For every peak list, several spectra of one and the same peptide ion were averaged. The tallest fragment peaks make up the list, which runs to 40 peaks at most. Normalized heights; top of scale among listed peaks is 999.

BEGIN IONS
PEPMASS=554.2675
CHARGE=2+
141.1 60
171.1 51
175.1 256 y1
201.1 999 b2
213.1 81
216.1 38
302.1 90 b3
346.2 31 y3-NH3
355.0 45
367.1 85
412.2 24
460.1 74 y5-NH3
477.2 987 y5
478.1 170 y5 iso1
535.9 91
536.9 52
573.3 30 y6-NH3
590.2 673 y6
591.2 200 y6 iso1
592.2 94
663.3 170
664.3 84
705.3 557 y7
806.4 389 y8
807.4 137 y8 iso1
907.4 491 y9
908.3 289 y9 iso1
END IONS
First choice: AETTDLGGSTR
Estimated confidence: 99%
Mods: none; Theoretical neutral mass: 1106.5204 Da; Intensity explained: 86%; Backbone bonds with an ion: 6 of 10

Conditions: The sample was sourced from Zea mays. The data were collected using HCD fragmentation. Fragments were measured at unit resolution, so match them within 0.5 m/z.